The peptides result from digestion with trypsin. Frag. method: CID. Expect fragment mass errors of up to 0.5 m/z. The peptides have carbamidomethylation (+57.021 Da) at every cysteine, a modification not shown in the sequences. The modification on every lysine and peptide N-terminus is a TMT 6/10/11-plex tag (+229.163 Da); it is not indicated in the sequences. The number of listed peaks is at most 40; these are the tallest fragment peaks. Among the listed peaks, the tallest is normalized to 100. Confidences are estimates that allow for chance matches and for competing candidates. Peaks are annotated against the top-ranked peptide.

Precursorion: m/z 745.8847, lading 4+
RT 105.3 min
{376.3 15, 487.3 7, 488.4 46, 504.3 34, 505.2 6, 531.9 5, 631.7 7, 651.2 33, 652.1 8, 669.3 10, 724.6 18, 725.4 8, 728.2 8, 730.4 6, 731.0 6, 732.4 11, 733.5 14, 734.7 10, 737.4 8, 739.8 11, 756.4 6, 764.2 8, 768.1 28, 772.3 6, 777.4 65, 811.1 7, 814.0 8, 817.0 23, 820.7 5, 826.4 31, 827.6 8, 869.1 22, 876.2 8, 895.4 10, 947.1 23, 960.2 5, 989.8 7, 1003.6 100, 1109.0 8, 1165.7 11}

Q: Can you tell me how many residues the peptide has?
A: Its length is 19 residues.

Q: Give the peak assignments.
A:
mz,ion
376.3,y1+ +K
504.3,y2+ +Q
651.2,y3+ +F
764.2,y4+ +I
488.4,y6++ +PN
732.4,y10++
814.0,y11++ +Y
895.4,y12++ +Y
960.2,y13++ +E
876.2,b5+
827.6,b10++
947.1,b12++ +TH
631.7,b12+++
1003.6,b13++ +I
669.3,b13+++
1109.0,b15++ +PN
739.8,b15+++
1165.7,b16++ +I
777.4,b16+++
826.4,b17+++ +F
487.3,y2-NH3+
730.4,b4-H2O+
505.2,y2+ 13C
652.1,y3+ 13C

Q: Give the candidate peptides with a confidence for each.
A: FNQEQWEYYHTHIPNIFQK (confident)

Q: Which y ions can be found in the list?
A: y1, y2, y3, y4, y6, y10, y11, y12 and y13.

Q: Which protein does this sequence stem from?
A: Formin-binding protein 1 (Fnbp1, Q80TY0), residues 197 to 215.

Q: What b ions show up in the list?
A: b5, b10, b12, b13, b15, b16 and b17.